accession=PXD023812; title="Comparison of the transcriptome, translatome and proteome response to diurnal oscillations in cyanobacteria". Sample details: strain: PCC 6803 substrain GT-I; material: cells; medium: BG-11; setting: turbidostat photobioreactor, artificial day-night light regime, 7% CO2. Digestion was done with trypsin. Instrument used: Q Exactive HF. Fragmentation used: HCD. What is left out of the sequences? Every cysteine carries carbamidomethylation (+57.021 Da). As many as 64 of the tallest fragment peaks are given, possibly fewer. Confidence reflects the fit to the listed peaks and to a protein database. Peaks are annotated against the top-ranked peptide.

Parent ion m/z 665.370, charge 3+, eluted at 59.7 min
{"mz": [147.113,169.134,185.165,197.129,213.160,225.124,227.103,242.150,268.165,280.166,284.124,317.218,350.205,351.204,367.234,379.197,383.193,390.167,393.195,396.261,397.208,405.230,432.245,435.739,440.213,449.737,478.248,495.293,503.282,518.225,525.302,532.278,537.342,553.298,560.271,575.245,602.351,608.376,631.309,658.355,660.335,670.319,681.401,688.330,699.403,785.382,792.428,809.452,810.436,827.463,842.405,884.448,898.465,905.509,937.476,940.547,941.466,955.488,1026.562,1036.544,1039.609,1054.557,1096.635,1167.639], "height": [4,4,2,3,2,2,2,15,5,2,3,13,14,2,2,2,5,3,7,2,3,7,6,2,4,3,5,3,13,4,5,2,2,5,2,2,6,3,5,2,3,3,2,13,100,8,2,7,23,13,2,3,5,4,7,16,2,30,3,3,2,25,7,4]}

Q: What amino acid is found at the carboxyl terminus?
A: Lysine, i.e. K.

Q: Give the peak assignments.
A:
  147.113 y1
  317.218 y3
  432.245 y4
  503.282 y5
  602.351 y6
  699.403 y7
  350.205 y7 2+
  827.463 y8
  940.547 y9
  1039.609 y10
  1096.635 y11
  268.165 b3
  397.208 b4
  560.271 b5
  631.309 b6
  688.330 b7
  785.382 b8
  898.465 b9
  955.488 b10
  1054.557 b11
  1167.639 b12
  809.452 y8-H2O
  810.436 y8-NH3
  405.230 y8-H2O 2+
  379.197 b4-H2O
  670.319 b7-H2O
  937.476 b10-H2O
  1036.544 b11-H2O
  532.278 a5
  660.335 a7
  1026.562 a11
  169.134 internal-PV-CO
  185.165 internal-VL-CO
  197.129 internal-PV
  213.160 internal-VL
  227.103 internal-PE
  242.150 internal-LQ
  284.124 internal-GPE
  367.234 internal-PLGV
  383.193 internal-PVAD
  390.167 internal-PEY
  440.213 internal-PVADG
  518.225 internal-PEYAG
  553.298 internal-PVADGI
  608.376 internal-PLGVLQ

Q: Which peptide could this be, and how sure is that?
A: IGPEYAGPLGVLQPVADGIK
Probability correct: 99%
Other candidates: nothing close